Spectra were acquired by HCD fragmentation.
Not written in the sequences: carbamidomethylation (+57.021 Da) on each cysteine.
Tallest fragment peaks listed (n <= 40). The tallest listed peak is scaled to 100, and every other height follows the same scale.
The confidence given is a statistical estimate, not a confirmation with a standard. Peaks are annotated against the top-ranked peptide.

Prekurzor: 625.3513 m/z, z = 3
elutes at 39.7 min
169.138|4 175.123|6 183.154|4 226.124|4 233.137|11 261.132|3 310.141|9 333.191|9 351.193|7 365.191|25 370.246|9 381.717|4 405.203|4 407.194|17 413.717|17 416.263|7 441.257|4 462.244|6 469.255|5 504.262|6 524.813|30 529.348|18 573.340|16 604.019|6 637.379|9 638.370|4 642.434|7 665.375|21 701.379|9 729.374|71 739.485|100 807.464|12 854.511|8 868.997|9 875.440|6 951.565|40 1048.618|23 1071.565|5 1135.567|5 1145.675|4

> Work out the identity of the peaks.
y3 416.26; y4 529.35; y5 642.43; y6 739.49; y6++ 370.25; y7 854.51; y8 951.57; y9 1048.62; y9++ 524.81; y10 1145.68; y10++ 573.34; y14++ 807.46; b4 504.26; b6 729.37; b6++ 365.19; b7++ 413.72; b8++ 462.24; b10 1135.57; b6-CH4SO 665.38; b7-NH3++ 405.20; b10-CH4SO 1071.57; a6 701.38; precursor-CH4SO+++ 604.02; int PPD 310.14; int PPPD 407.19; int SRPQ 469.26

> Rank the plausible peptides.
  M(+15.99)LSRPQPPPDPLLLQR (confidence 99%)

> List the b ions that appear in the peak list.
b4, b6, b7, b8 and b10.